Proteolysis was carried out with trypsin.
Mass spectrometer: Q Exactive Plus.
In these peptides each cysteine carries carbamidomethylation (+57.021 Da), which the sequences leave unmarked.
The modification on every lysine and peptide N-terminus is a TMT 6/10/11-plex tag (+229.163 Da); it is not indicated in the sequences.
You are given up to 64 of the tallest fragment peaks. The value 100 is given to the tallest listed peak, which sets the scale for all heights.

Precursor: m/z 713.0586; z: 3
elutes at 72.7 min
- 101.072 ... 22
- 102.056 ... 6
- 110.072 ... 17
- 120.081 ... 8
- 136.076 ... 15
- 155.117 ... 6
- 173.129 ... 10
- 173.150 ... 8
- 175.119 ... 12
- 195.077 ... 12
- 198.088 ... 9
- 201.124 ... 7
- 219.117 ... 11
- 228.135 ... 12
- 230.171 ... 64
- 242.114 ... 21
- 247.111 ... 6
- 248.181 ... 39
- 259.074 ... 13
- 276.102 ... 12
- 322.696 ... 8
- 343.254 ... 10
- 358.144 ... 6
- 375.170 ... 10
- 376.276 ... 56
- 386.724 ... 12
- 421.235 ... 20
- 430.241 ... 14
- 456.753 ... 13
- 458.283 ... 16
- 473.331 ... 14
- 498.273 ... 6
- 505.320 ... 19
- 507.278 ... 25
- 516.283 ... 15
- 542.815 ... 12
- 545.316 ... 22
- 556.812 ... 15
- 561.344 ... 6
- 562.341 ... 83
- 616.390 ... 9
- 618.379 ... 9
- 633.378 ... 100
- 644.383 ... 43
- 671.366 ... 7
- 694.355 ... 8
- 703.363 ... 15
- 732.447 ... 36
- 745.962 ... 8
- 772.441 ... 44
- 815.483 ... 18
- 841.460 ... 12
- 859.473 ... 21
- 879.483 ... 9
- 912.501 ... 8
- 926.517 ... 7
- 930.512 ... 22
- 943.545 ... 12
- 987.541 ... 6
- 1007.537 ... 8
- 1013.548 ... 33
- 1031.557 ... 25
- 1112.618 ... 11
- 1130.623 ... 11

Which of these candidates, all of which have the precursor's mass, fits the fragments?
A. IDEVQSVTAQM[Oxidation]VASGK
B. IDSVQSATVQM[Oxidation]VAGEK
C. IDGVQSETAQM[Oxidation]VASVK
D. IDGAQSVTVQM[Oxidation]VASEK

B, peptide IDSVQSATVQM[Oxidation]VAGEK.

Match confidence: 99%
Fragment annotation: 101.072 -> Imm-Q | 102.056 -> Imm-E | 173.129 -> int(TV-CO) | 201.124 -> int(TV) | 219.117 -> int(M[Oxidation]V-CO) | 228.135 -> int(VQ) | 230.171 -> cleaved tag | 247.111 -> int(M[Oxidation]V) | 276.102 -> int(QM[Oxidation]) | 343.254 -> b1 | 375.170 -> int(VQM[Oxidation]) | 376.276 -> y1 | 458.283 -> b2 | 505.320 -> y2 | 545.316 -> b3 | 562.341 -> y3 | 616.390 -> a4 | 633.378 -> y4 | 644.383 -> b4 | 732.447 -> y5 | 772.441 -> b5 | 815.483 -> y6-CH4SO | 841.460 -> b6-H2O | 859.473 -> b6 | 879.483 -> y6 | 912.501 -> b7-H2O | 930.512 -> b7 | 943.545 -> y7-CH4SO | 1007.537 -> y7 | 1013.548 -> b8-H2O | 1031.557 -> b8 | 1112.618 -> b9-H2O | 1130.623 -> b9